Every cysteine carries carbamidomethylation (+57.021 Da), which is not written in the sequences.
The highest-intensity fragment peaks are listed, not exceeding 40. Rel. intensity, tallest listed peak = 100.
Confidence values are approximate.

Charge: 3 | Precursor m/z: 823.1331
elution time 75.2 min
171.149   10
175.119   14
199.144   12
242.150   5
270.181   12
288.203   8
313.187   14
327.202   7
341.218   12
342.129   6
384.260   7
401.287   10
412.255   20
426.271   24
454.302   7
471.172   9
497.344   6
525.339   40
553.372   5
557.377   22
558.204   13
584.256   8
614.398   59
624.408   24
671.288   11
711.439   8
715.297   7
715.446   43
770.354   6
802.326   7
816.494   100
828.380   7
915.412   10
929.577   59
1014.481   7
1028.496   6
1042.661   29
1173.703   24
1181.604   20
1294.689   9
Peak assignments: 175.119 -> y1 | 288.203 -> y2 | 401.287 -> y3 | 557.377 -> y5 | 614.398 -> y6 | 715.446 -> y7 | 816.494 -> y8 | 929.577 -> y9 | 1042.661 -> y10 | 1173.703 -> y11 | 199.144 -> b2 | 270.181 -> b3 | 341.218 -> b4 | 412.255 -> b5 | 525.339 -> b6 | 624.408 -> b7 | 711.439 -> b8 | 1181.604 -> b12 | 1294.689 -> b13 | 384.260 -> y3-NH3 | 171.149 -> a2 | 497.344 -> a6 | 242.150 -> int. VAA | 313.187 -> int. VAAA | 327.202 -> int. AAAL | 342.129 -> int. PED | 471.172 -> int. PEDE | 584.256 -> int. PEDEI | 715.297 -> int. PEDEIM
Match: VVAAALVSPEDEIMLITTGGVLIR (99%)
Elemental formula: C110H191N27O34S
Monoisotopic mass: 2466.3767 Da
Intensity explained: 85%
Backbone bonds with an ion: 18 of 23
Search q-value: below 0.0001
Species: Cupriavidus necator
Neutral mass: 2466.377 Da
Order taken from the database: P9-E12, G20-V21

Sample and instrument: The origin of the sample is Cupriavidus necator H16. Digestion was done with trypsin. Measured on Q Exactive HF (HCD).